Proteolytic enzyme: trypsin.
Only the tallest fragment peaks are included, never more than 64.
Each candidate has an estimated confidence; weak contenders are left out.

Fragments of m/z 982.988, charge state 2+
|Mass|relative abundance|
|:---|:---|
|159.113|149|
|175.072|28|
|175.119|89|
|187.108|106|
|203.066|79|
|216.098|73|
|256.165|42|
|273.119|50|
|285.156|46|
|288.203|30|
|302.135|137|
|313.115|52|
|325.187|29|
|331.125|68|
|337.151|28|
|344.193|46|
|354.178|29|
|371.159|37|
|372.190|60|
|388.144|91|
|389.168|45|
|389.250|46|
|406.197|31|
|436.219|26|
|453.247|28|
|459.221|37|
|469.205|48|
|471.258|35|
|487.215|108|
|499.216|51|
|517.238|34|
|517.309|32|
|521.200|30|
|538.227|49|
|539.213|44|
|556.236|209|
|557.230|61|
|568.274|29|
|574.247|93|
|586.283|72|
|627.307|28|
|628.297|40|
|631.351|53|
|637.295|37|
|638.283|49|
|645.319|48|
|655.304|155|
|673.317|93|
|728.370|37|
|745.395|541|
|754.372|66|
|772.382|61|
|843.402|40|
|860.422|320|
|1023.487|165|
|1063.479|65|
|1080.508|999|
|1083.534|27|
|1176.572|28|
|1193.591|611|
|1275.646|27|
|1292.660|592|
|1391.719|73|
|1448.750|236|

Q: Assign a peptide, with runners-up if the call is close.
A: SVDSQGVVIGYN(deam)NNQTLR (confidence 99%)

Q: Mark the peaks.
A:
  159.113 a2
  175.072 internal DS-28
  175.119 y1
  187.108 b2
  203.066 internal DS
  216.098 internal SQ
  256.165 internal GVV
  273.119 internal SQG
  285.156 internal QGV
  288.203 y2
  302.135 b3
  313.115 internal DSQ-18
  331.125 internal DSQ
  371.159 b4-18
  372.190 internal SQGV
  388.144 internal DSQG
  389.168 b4
  389.250 y3
  499.216 b5-18
  517.309 y4
  556.236 b6-18
  574.247 b6
  631.351 y5
  645.319 a7
  655.304 b7-18
  673.317 b7
  728.370 y6-17
  745.395 y6
  754.372 b8-18
  772.382 b8
  843.402 y7-17
  860.422 y7
  1023.487 y8
  1063.479 y9-17
  1080.508 y9
  1176.572 y10-17
  1193.591 y10
  1292.660 y11
  1391.719 y12
  1448.750 y13